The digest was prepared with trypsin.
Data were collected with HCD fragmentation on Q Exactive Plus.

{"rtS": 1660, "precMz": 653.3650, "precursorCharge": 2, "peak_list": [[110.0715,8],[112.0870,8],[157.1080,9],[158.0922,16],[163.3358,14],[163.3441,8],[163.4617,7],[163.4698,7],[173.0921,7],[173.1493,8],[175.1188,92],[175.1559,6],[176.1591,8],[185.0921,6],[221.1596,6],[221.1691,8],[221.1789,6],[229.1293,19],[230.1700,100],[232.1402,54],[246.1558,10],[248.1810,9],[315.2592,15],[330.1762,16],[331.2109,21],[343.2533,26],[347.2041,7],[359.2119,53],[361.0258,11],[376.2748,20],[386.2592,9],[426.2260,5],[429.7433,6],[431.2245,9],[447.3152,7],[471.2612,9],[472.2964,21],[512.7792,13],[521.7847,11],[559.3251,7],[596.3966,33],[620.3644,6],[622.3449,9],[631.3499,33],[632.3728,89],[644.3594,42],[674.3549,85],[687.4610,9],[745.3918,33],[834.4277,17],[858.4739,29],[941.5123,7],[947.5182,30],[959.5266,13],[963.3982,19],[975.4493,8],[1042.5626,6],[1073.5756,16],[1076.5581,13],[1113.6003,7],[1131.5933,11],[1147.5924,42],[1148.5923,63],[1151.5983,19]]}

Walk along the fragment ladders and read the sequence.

The precursor at m/z 653.3650, charge 2+, has a neutral mass of 1304.715 Da.

y-ion series, C-terminus onward, starting at 19.018 (water plus a proton):
y1 175.1188: +156.1010 = R
y2 246.1558: +71.0370 = A
y3 347.2041: +101.0483 = T
y ion 632.3728: +285.1687 = a gap, left open
y ion 834.4277: +202.0549 = a gap, perhaps D + S
y ion 947.5182: +113.0905 = L/I
Whole peptide (MH+) minus the last y ion: 358.20 = E with the terminal +229.16

b-ion series, N-terminus onward, starting at 1.007 (a proton):
b1 359.2119: +358.2046 = E with the terminal +229.16
b2 472.2964: +113.0845 = L/I
b3 559.3251: +87.0287 = S
b4 674.3549: +115.0298 = D
b5 745.3918: +71.0369 = A
b6 858.4739: +113.0821 = L/I
b7 959.5266: +101.0527 = T
Mass difference, last b ion to MH+ minus H2O: 328.19 = a gap, left open

The matching sequence is [+229.1629]-ELSDALTTAR, which has a calculated mass of 1304.714 Da. These steps cannot tell L from I.

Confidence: 0.99
Peak annotations: 112.0870 [imm. R-NH3] | 157.1080 [y1-H2O] | 158.0922 [y1-NH3] | 173.0921 [internal TA] | 175.1188 [y1] | 229.1293 [y2-NH3] | 230.1700 [cleaved tag] | 246.1558 [y2] | 330.1762 [y3-NH3] | 347.2041 [y3] | 359.2119 [b1] | 431.2245 [y4-NH3] | 472.2964 [b2] | 559.3251 [b3] | 632.3728 [y6] | 644.3594 [p-H2O++] | 674.3549 [b4] | 745.3918 [b5] | 834.4277 [y8] | 858.4739 [b6] | 941.5123 [b7-H2O] | 947.5182 [y9] | 959.5266 [b7] | 1042.5626 [b8-H2O] | 1113.6003 [b9-H2O]